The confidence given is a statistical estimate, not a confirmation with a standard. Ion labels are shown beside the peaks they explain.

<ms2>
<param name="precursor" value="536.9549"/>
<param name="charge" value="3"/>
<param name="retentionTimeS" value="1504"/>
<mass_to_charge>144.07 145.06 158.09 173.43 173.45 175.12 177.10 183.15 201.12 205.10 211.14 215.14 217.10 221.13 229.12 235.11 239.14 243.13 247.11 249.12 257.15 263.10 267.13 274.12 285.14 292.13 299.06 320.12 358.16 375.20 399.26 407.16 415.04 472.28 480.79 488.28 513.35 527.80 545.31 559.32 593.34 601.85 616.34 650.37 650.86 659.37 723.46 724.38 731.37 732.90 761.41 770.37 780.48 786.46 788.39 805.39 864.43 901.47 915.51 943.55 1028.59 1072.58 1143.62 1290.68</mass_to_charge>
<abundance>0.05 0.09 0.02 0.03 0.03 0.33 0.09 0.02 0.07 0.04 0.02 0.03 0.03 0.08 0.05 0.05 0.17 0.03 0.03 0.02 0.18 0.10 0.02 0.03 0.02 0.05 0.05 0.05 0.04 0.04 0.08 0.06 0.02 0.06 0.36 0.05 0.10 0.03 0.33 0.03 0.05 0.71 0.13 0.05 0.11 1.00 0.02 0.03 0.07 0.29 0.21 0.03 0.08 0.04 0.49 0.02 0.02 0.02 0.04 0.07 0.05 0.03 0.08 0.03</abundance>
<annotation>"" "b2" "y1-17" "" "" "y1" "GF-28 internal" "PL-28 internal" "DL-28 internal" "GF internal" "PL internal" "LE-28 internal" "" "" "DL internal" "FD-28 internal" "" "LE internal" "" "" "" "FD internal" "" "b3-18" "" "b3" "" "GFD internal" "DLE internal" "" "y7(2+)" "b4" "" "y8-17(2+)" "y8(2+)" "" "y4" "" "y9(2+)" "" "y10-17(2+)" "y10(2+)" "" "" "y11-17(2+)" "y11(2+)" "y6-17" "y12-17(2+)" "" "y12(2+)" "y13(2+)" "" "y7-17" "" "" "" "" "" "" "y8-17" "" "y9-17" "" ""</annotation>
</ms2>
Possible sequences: {"SGFDLEYGARPLKR": "firm"}
Modified residues: none | Molecular formula: C72H113N21O21 | Mass error: +0.5 ppm | Cleavages seen: 9 of 13 | Stretches of unproven order: G8-R10, P11-K13

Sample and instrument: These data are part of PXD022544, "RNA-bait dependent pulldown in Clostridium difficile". The specimen is from Clostridioides difficile 630. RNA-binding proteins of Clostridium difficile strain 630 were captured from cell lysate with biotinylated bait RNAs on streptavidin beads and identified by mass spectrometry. Sample details: strain: 630; material: cell lysate; extract: RNA-bait pull-down eluate (streptavidin beads). Protease used: trypsin. Acquired on Orbitrap Fusion with HCD.